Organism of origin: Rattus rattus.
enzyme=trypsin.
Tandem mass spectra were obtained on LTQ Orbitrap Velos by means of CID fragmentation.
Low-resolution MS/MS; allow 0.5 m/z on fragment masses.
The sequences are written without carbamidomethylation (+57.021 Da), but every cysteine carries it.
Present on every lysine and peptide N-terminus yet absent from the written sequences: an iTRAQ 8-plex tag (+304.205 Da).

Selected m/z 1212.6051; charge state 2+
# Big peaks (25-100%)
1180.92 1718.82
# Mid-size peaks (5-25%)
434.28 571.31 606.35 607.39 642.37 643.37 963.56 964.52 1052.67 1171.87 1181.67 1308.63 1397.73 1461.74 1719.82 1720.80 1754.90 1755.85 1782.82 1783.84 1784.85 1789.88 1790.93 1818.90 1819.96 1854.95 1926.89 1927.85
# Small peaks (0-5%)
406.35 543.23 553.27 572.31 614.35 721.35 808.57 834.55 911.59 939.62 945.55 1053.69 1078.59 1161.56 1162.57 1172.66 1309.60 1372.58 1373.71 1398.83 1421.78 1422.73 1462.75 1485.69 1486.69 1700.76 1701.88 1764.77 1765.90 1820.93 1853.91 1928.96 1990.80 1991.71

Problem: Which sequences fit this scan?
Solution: EHAPSIIFM(+15.99)DEIDSIGSSR (99%)

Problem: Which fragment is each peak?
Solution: [(434.28, "b1"), (543.23, "a2"), (553.27, "b2-H2O"), (571.31, "b2"), (572.31, "b2 M+1"), (606.35, "y6"), (607.39, "y6 M+1"), (614.35, "a3"), (642.37, "b3"), (643.37, "b3 M+1"), (808.57, "b5-H2O"), (834.55, "y8"), (911.59, "a6"), (939.62, "b6"), (945.55, "y9-H2O"), (963.56, "y9"), (964.52, "y9 M+1"), (1052.67, "b7"), (1053.69, "b7 M+1"), (1078.59, "y10"), (1181.67, "b8-H2O"), (1372.58, "y12"), (1373.71, "y12 M+1"), (1461.74, "b10"), (1462.75, "b10 M+1"), (1485.69, "y13"), (1486.69, "y13 M+1"), (1764.77, "y16-H2O"), (1782.82, "y16"), (1783.84, "y16 M+1"), (1818.90, "b13"), (1819.96, "b13 M+1"), (1853.91, "y17")]

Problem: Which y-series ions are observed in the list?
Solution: y6, y8, y9, y10, y12, y13, y16 and y17.

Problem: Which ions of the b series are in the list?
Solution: b1, b2, b3, b6, b7, b10 and b13.

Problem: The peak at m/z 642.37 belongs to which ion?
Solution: The ion b3 accounts for m/z 642.37: the first 3 residues (EHA), charge 1+.

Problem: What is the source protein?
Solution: 26S proteasome regulatory subunit 8 (Psmc5, P62198, Rattus norvegicus), residues 240 to 258.